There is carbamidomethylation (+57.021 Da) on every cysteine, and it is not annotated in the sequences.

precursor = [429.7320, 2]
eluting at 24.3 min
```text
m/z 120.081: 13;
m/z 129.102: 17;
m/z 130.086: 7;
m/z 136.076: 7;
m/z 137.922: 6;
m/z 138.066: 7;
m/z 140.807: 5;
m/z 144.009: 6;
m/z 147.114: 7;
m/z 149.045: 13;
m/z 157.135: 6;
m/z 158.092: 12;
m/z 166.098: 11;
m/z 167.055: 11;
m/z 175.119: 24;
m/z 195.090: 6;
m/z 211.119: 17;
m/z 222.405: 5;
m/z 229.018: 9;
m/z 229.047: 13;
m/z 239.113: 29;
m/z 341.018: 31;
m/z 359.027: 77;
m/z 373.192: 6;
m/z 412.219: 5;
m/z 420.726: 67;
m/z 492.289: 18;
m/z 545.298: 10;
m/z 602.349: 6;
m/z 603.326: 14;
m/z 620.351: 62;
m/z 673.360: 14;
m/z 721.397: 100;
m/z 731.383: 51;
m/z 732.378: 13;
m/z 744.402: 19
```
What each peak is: 175.119 = y1 +R; 492.289 = y4 +GLF; 620.351 = y5 +Q; 721.397 = y6 +T; 239.113 = b2 +HT; 158.092 = y1-NH3; 603.326 = y5-NH3; 211.119 = a2; 420.726 = precursor-H2O^2; 120.081 = imm. F
Proposed sequence: HTQGLFR [probable, 95%]
Modified residues: none
Formula: C38H59N13O10
Error: -1.6 ppm
Bonds covered: 4 of 6
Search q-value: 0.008
Measured neutral mass: 857.449 Da

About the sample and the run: Sample organism: Homo sapiens. Sample conditions: material: frontal cortex; clinical group: Alzheimer's disease. Digestion: trypsin. Tandem mass spectra were obtained on Orbitrap Eclipse by means of HCD fragmentation.